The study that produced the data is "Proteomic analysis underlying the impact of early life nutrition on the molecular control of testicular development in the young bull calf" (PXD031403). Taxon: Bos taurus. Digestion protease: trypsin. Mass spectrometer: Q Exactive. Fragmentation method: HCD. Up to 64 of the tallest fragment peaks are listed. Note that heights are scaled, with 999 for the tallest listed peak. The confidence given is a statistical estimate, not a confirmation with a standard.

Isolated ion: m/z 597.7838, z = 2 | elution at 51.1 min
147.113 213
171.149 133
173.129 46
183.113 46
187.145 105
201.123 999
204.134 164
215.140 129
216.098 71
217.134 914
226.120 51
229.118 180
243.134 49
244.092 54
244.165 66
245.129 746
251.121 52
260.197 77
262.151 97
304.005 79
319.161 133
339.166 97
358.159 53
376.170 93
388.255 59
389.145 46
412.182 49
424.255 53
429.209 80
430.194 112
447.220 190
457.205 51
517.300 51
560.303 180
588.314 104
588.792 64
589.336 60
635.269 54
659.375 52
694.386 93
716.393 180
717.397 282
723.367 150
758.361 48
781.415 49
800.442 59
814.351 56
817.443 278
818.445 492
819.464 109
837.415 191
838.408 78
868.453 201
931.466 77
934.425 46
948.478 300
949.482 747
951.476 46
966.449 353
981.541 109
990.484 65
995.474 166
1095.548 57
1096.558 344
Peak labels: y(1) at 147.113; a(2) at 201.123; y(2) at 204.134; b(2) at 229.118; y(3) at 319.161; b(3) at 358.159; y(4)-H2O at 429.209; y(4)-NH3 at 430.194; y(4) at 447.220; y(5) at 560.303; b(5) at 635.269; y(6) at 723.367; y(7) at 837.415; y(8) at 966.449
Putative peptide: DIENYIQDGK
Confidence in the match: 99%
PTMs: none
Molecular formula: C51H79N13O20
Calculated monoisotopic mass: 1193.5564 Da
Mass error: -2.8 ppm
Explained intensity: 29%
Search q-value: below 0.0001
Neutral mass: 1193.553 Da